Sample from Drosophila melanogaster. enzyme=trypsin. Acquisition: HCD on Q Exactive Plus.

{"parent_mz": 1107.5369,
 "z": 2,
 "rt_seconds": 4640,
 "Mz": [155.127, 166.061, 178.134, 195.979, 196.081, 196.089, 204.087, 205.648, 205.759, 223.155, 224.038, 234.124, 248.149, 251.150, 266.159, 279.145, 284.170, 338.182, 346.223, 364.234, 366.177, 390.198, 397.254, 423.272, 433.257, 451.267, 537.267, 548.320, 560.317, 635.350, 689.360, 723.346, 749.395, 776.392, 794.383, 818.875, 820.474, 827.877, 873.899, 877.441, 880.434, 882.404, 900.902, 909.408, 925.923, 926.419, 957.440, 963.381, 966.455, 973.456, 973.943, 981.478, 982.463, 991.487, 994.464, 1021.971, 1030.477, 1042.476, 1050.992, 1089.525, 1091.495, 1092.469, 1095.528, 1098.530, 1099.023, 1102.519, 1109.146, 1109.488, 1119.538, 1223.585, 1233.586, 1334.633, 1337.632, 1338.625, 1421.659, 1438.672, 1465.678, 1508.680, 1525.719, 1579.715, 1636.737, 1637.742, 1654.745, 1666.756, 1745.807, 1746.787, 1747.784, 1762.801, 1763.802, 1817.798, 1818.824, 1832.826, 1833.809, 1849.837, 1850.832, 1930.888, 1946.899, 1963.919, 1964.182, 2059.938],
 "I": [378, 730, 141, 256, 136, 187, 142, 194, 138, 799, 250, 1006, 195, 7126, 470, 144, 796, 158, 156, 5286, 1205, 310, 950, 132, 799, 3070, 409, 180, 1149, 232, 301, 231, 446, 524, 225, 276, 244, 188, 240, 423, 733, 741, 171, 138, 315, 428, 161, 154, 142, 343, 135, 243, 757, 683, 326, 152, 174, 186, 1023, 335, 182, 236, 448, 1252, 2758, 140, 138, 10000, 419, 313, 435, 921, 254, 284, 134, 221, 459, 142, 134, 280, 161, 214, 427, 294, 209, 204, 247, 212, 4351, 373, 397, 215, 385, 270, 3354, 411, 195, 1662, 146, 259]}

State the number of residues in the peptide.
19 residues in total.

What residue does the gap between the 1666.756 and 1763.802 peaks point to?
The step is 97.046; proline (P) has residue mass 97.053 and matches it.

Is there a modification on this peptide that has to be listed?
Affirmative: a heavy SILAC label on K19.

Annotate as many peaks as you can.
m/z 155.127: y1
m/z 223.155: a2
m/z 251.150: b2
m/z 266.159: y2-H2O
m/z 284.170: y2
m/z 338.182: int HIS
m/z 346.223: b3-H2O
m/z 364.234: b3
m/z 397.254: y3
m/z 423.272: a4
m/z 433.257: b4-H2O
m/z 451.267: b4
m/z 548.320: b5
m/z 560.317: y4
m/z 635.350: b6
m/z 689.360: y5
m/z 749.395: b7
m/z 776.392: y6
m/z 818.875: b15-H2O 2+
m/z 827.877: b15 2+
m/z 877.441: y7
m/z 880.434: b8
m/z 882.404: y15 2+
m/z 900.902: b16-NH3 2+
m/z 909.408: b16 2+
m/z 925.923: y16 2+
m/z 926.419: y16 2+ M+1
m/z 957.440: b17-NH3 2+
m/z 973.943: y17-NH3 2+
m/z 981.478: b9
m/z 982.463: y17 2+
m/z 991.487: y8
m/z 1030.477: b18 2+
m/z 1042.476: y18-NH3 2+
m/z 1050.992: y18 2+
m/z 1095.528: b10
m/z 1098.530: precursor-H2O 2+
m/z 1099.023: precursor-NH3 2+
m/z 1102.519: y9-NH3
m/z 1119.538: y9
m/z 1223.585: b11
m/z 1233.586: y10
m/z 1334.633: y11
m/z 1337.632: b12
m/z 1338.625: b12 M+1
m/z 1421.659: b13-NH3
m/z 1438.672: b13
m/z 1465.678: y12
m/z 1508.680: b14-NH3
m/z 1525.719: b14
m/z 1579.715: y13
m/z 1636.737: b15-H2O
m/z 1637.742: b15-H2O M+1
m/z 1654.745: b15
m/z 1666.756: y14
m/z 1746.787: y15-NH3
m/z 1747.784: y15-NH3 M+1
m/z 1763.802: y15
m/z 1817.798: b16
m/z 1832.826: y16-H2O
m/z 1833.809: y16-NH3
m/z 1850.832: y16
m/z 1930.888: b17
m/z 1946.899: y17-NH3
m/z 1963.919: y17
m/z 2059.938: b18

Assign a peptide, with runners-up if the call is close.
LHISPSNMTNQNTSEYLEK(+8.01)
Confidence: 99%

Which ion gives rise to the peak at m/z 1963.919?
m/z 1963.919 is due to y17, that is, the last 17 residues (ISPSNMTNQNTSEYLEK), charge 1+.

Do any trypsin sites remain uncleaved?
Zero.

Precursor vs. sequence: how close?
m/z (calc) = 1107.5330; error = +3.5 ppm.